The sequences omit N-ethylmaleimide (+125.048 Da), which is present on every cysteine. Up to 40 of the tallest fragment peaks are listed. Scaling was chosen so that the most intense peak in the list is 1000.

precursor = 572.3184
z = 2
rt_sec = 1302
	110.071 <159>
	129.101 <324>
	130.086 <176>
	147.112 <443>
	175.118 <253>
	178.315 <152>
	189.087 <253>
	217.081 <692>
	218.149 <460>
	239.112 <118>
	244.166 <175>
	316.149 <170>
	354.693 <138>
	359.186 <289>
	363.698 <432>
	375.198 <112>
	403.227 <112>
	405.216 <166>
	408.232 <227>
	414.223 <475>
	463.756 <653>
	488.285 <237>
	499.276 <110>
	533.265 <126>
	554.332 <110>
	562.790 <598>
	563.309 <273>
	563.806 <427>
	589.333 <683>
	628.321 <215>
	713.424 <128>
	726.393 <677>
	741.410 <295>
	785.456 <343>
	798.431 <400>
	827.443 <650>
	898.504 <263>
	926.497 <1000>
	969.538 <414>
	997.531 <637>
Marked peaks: 147.112 = y1 +K; 218.149 = y2 +A; 403.227 = y4 +GQ; 785.456 = y8; 359.186 = b3 +MAR; 628.321 = b6 +PAT; 741.410 = b7 +L; 798.431 = b8 +G; 926.497 = b9 +Q; 463.756 = b9^2+; 997.531 = b10 +A; 499.276 = b10^2+; 129.101 = y1-H2O; 130.086 = y1-NH3; 969.538 = a10; 563.309 = parent-H2O^2+; 563.806 = parent-NH3^2+
Matches:
1. MARPATLGQAK (prob. 0.99)
Formula: C48H86N16O14S | Error: -0.7 ppm | Share of listed intensity explained: 48% | Cleavages seen: 6 of 10 | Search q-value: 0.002 | Order not shown by the fragments: M1-R3, P4-T6
Probably co-isolated: SEVTHTLAER/2 at m/z 571.79, with 175.118 = y1; 217.081 = b2; 316.149 = b3; 375.198 = y3; 488.285 = y4; 589.333 = y5; 726.393 = y6; 827.443 = y7

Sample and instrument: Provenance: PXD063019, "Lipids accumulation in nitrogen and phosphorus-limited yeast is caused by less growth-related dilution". The study covers Yarrowia lipolytica and Rhodotorula toruloides. The sample: strain: IFO0880; material: cells; method: label-free data-dependent acquisition, Orbitrap Fusion Lumos. Digested with trypsin. The spectra were recorded with HCD fragmentation.